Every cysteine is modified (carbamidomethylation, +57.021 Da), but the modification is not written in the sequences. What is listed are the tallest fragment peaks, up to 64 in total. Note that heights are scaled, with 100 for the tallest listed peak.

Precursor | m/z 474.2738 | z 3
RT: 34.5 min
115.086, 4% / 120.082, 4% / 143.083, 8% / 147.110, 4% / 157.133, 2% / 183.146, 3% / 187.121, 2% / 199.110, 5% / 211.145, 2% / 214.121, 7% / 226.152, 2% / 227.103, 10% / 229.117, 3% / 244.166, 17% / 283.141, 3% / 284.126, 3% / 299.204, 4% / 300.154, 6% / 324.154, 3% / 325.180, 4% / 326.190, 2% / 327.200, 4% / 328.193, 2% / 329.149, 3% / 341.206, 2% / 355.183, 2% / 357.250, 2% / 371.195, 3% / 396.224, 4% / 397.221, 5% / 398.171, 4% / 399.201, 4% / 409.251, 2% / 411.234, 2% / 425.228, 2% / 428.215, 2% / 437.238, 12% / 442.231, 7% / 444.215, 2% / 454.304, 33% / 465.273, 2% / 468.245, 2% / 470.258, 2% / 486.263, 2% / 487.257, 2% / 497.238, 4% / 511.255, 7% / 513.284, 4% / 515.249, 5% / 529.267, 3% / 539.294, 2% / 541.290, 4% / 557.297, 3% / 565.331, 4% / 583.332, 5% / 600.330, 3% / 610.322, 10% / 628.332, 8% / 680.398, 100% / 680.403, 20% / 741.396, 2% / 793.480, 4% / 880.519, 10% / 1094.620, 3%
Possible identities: {"AAAIDVSLPEPLPK": 0.99}
Modifications: none; Formula: C65H109N15O20; Theoretical neutral mass: 1419.7973 Da; Precursor error: +1.6 ppm
Fragment annotation:
mz,ion
115.086,a2
143.083,b2
147.110,y1
183.146,internal LP-CO
199.110,internal PE-CO
211.145,internal LP
214.121,b3
226.152,y2-H2O
227.103,internal PE
229.117,internal ID
244.166,y2
299.204,a4
300.154,internal AID
324.154,internal PEP
327.200,b4
328.193,internal IDV
357.250,y3
371.195,internal AAID
437.238,internal LPEP
442.231,b5
454.304,y4
539.294,y10-NH3^2+
541.290,b6
565.331,y5-H2O
583.332,y5
600.330,a7
610.322,b7-H2O
628.332,b7
680.398,y6
741.396,b8
793.480,y7
880.519,y8
1094.620,y10

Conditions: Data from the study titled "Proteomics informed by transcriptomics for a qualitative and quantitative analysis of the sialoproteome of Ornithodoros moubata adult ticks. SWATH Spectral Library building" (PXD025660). Organism: Ornithodoros moubata. Conditions of this sample: material: saliva; time: adult, newly moulted, 4 months old; treatment: pilocarpine-stimulated salivation. Enzyme used for proteolysis: trypsin. Note that the instrument was TripleTOF 6600.